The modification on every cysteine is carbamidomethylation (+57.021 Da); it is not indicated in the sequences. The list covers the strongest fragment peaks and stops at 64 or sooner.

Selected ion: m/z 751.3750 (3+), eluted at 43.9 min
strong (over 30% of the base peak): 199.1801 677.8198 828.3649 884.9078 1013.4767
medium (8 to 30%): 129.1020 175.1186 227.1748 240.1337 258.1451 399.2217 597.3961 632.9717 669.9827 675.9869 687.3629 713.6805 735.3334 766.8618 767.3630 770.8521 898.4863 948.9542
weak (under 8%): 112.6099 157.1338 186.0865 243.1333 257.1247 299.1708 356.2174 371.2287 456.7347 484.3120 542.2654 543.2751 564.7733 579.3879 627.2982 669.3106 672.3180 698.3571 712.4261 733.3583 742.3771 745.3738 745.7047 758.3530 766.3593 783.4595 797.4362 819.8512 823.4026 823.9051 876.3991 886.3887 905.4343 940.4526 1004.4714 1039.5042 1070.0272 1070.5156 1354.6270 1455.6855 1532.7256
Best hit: IIEKIDADPESEDVRHTER (0.99)
Theoretical neutral mass: 2251.1081 Da
Explained intensity: 83%
Bond coverage: 13 of 18
Taxon: Bacteroides intestinalis
Peaks accounted for:
| m/z | ion |
|---|---|
| 175.1186 | y1 |
| 542.2654 | y4 |
| 797.4362 | y6 |
| 399.2217 | y6++ |
| 456.7347 | y7++ |
| 564.7733 | y9++ |
| 1354.6270 | y11 |
| 677.8198 | y11++ |
| 735.3334 | y12++ |
| 770.8521 | y13++ |
| 828.3649 | y14++ |
| 884.9078 | y15++ |
| 948.9542 | y16++ |
| 632.9717 | y16+++ |
| 1013.4767 | y17++ |
| 675.9869 | y17+++ |
| 1070.0272 | y18++ |
| 713.6805 | y18+++ |
| 227.1748 | b2 |
| 356.2174 | b3 |
| 484.3120 | b4 |
| 597.3961 | b5 |
| 712.4261 | b6 |
| 783.4595 | b7 |
| 898.4863 | b8 |
| 1455.6855 | b13 |
| 1039.5042 | b18++ |
| 669.3106 | y11-NH3++ |
| 819.8512 | y14-NH3++ |
| 876.3991 | y15-NH3++ |
| 1004.4714 | y17-H2O++ |
| 579.3879 | b5-H2O |
| 199.1801 | a2 |
| 745.3738 | prec-H2O+++ |
| 745.7047 | prec-NH3+++ |
| 240.1337 | internal-EK-H2O |
| 243.1333 | internal-IE |
| 258.1451 | internal-EK |
| 371.2287 | internal-IEK |

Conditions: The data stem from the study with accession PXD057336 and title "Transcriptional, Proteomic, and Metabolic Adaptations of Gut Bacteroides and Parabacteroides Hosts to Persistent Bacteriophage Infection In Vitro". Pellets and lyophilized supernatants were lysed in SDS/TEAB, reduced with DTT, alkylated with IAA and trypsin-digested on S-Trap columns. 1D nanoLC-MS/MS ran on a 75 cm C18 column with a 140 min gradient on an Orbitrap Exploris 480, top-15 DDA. The protein sample was treated with trypsin for digestion. Instrument: Orbitrap Exploris 480; fragmentation: HCD.